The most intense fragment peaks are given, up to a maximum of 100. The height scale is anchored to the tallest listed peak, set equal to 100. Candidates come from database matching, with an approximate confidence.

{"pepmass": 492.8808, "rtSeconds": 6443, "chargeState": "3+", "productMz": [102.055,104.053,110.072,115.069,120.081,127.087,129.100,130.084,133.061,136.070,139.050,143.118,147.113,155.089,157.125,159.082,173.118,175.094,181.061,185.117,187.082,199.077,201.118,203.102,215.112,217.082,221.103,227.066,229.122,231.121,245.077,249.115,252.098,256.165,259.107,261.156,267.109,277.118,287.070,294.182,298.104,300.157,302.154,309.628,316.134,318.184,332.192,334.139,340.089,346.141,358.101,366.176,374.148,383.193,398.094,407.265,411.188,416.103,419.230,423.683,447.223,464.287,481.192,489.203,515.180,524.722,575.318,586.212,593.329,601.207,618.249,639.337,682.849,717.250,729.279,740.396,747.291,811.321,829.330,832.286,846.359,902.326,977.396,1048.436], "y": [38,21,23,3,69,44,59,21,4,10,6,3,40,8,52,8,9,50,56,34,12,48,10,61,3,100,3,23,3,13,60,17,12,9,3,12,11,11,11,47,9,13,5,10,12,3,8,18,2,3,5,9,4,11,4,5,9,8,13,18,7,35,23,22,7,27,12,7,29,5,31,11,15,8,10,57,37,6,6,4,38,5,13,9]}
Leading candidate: EDALAMVEHC[Methylthio]ANK
Match confidence: 99%
Competing matches: -
Theoretical neutral mass: 1475.6207 Da
Error: -0.1 ppm
Share of listed intensity explained: 41%
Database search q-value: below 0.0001
Observed mass: 1475.621 Da
Order not shown by the fragments: E1-D2, A3-L4
Peak identities: 102.055 is a1, 104.053 is imm(M), 110.072 is imm(H), 130.084 is y1-NH3, 147.113 is y1, 217.082 is a2, 227.066 is b2-H2O, 245.077 is b2, 256.165 is internal ALA, 261.156 is y2, 298.104 is b3-H2O, 300.157 is internal DAL, 302.154 is internal AMV, 309.628 is y5^2, 332.192 is y3, 358.101 is internal HC[Methylthio]A, 366.176 is internal VEH, 374.148 is y6^2, 398.094 is internal EHC[Methylthio]-H2O, 411.188 is b4-H2O, 416.103 is internal EHC[Methylthio], 423.683 is y7^2, 481.192 is y4, 489.203 is y8^2, 524.722 is y9^2, 618.249 is y5, 729.279 is y6-H2O, 747.291 is y6, 829.330 is y7-NH3, 846.359 is y7, 977.396 is y8, 1048.436 is y9

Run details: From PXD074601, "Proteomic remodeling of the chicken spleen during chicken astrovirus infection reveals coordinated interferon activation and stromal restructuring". Sample source (organism): Gallus gallus. Sample conditions: strain: specific-pathogen-free White Leghorn; material: spleen; time: 4 days post-infection. The proteins underwent trypsin digestion. The spectra were recorded on Q Exactive.